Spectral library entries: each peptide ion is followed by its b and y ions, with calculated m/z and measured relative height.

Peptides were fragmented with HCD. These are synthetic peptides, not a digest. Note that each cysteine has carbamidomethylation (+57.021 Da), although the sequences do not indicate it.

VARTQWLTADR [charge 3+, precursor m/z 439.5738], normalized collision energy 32
[
171.113; I=40 b2
175.119; I=380 y1
231.619; I=30 y4(2+)
278.664; I=20 b5(2+)
290.146; I=50 y2
327.214; I=40 b3
361.183; I=210 y3
371.703; I=60 b6(2+)
428.262; I=40 b4
462.231; I=999 y4
556.320; I=400 b5
573.804; I=60 y9(2+)
575.315; I=270 y5
609.323; I=260 y10(2+)
742.399; I=310 b6
761.394; I=60 y6
855.484; I=30 b7
]

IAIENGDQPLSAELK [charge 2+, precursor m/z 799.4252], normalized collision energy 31
[
147.113; I=120 y1
185.128; I=829 b2
260.197; I=200 y2
298.213; I=190 b3
389.239; I=120 y3
427.255; I=80 b4
460.277; I=190 y4
541.298; I=30 b5
547.309; I=400 y5
586.301; I=20 y11(2+)
598.320; I=20 b6
650.823; I=10 y12(2+)
660.393; I=60 y6
707.365; I=20 y13(2+)
713.346; I=40 b7
757.445; I=999 y7
841.405; I=30 b8
885.504; I=170 y8
1000.531; I=130 y9
1057.552; I=340 y10
1171.595; I=450 y11
1300.638; I=350 y12
1413.722; I=80 y13
1484.759; I=30 y14
]

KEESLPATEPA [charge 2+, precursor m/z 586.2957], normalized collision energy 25
[
187.108; I=999 y2
316.150; I=30 y3
541.772; I=10 b10(2+)
585.288; I=140 y6
587.304; I=190 b5
755.393; I=60 b7
856.441; I=80 b8
985.484; I=879 b9
]

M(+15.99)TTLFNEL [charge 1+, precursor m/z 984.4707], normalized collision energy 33
[
249.090; I=999 b2
350.138; I=370 b3
463.222; I=130 b4
522.256; I=30 y4
610.291; I=50 b5
724.333; I=10 b6
853.376; I=30 b7
]

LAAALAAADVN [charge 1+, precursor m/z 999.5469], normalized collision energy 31
[
133.061; I=33 y1
185.128; I=88 b2
232.129; I=55 y2
256.166; I=417 b3
327.203; I=999 b4
347.156; I=22 y3
418.193; I=22 y4
440.287; I=593 b5
489.230; I=44 y5
511.324; I=790 b6
560.267; I=55 y6
582.361; I=527 b7
653.398; I=154 b8
673.352; I=22 y7
768.425; I=241 b9
867.493; I=22 b10
]

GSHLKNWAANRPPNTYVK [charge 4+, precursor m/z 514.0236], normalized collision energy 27
[
147.113; I=154 y1
246.181; I=38 y2
282.120; I=115 b3
395.204; I=77 b4
412.214; I=77 b7(2+)
447.733; I=192 b8(2+)
544.796; I=154 y9(2+)
548.950; I=115 b15(3+)
553.630; I=77 y14(3+)
580.315; I=999 y10(2+)
591.325; I=154 y15(3+)
615.833; I=577 y11(2+)
637.011; I=115 y16(3+)
637.342; I=154 b6
708.873; I=115 y12(2+)
765.894; I=77 y13(2+)
822.921; I=77 b15(2+)
823.421; I=77 b7
904.453; I=77 b16(2+)
]

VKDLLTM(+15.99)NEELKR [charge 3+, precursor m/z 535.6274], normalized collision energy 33
[
175.119; I=450 y1
208.653; I=30 y3(2+)
228.171; I=330 b2
273.174; I=20 y4(2+)
303.214; I=170 y2
337.695; I=30 y5(2+)
343.198; I=240 b3
394.717; I=70 y6(2+)
409.228; I=20 b7(2+)
416.298; I=290 y3
456.282; I=80 b4
466.250; I=10 b8(2+)
468.234; I=200 y7(2+)
518.758; I=719 y8(2+)
530.771; I=10 b9(2+)
545.341; I=470 y4
569.366; I=80 b5
575.300; I=529 y9(2+)
631.842; I=280 y10(2+)
670.413; I=50 b6
674.383; I=210 y5
689.356; I=999 y11(2+)
753.403; I=350 y12(2+)
788.426; I=410 y6
817.449; I=20 b7
931.492; I=10 b8
935.461; I=160 y7
1036.509; I=280 y8
1149.593; I=70 y9
]

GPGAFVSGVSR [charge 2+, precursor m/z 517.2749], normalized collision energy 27
[
155.081; I=140 b2
175.119; I=30 y1
212.103; I=200 b3
262.151; I=60 y2
283.140; I=460 b4
361.219; I=20 y3
418.241; I=170 y4
430.208; I=260 b5
488.764; I=230 y10(2+)
505.273; I=699 y5
529.277; I=190 b6
604.341; I=719 y6
616.309; I=30 b7
751.410; I=999 y7
772.399; I=10 b9
822.447; I=130 y8
879.468; I=410 y9
]

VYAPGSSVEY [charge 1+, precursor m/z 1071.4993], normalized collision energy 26
[
263.139; I=10 b2
334.176; I=20 b3
431.229; I=10 b4
488.250; I=10 b5
575.282; I=40 b6
662.314; I=50 b7
738.330; I=999 y7
761.383; I=70 b8
809.368; I=240 y8
890.425; I=80 b9
]

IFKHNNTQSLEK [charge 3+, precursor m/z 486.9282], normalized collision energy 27
[
147.113; I=160 y1
261.160; I=70 b2
276.155; I=50 y2
320.682; I=20 b5(2+)
353.193; I=20 y6(2+)
377.703; I=50 b6(2+)
389.239; I=30 y3
410.214; I=10 y7(2+)
428.227; I=50 b7(2+)
476.271; I=160 y4
492.257; I=40 b8(2+)
526.314; I=20 b4
535.765; I=320 y9(2+)
592.315; I=60 b10(2+)
599.812; I=519 y10(2+)
604.330; I=100 y5
656.836; I=120 b11(2+)
673.347; I=999 y11(2+)
705.378; I=90 y6
754.399; I=20 b6
819.421; I=40 y7
933.464; I=40 y8
1070.538; I=60 b9
]

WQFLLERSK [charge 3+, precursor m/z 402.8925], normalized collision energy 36
[
147.113; I=30 y1
195.627; I=10 y3(2+)
234.145; I=60 y2
315.145; I=100 b2
316.690; I=90 y5(2+)
373.232; I=90 y6(2+)
390.246; I=250 y3
446.766; I=20 y7(2+)
462.214; I=40 b3
519.289; I=659 y4
632.373; I=999 y5
745.457; I=450 y6
892.525; I=70 y7
]

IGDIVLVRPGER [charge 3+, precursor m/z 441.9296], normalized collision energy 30
[
171.113; I=40 b2
175.119; I=50 y1
286.140; I=60 b3
357.206; I=20 y6(2+)
413.748; I=50 y7(2+)
458.236; I=40 y4
463.283; I=140 y8(2+)
498.292; I=10 b5
519.825; I=250 y9(2+)
577.338; I=240 y10(2+)
605.849; I=999 y11(2+)
]

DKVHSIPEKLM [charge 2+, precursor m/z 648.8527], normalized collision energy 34
[
150.058; I=170 y1
244.129; I=370 b2
263.142; I=529 y2
343.198; I=350 b3
391.237; I=310 y3
453.738; I=40 b8(2+)
477.758; I=170 y8(2+)
480.257; I=480 b4
517.785; I=529 b9(2+)
520.280; I=40 y4
527.292; I=70 y9(2+)
567.289; I=220 b5
574.327; I=759 b10(2+)
591.339; I=60 y10(2+)
617.333; I=799 y5
680.373; I=999 b6
730.417; I=120 y6
777.425; I=50 b7
817.449; I=110 y7
906.468; I=410 b8
954.508; I=240 y8
1034.563; I=160 b9
1053.576; I=60 y9
1147.647; I=10 b10
]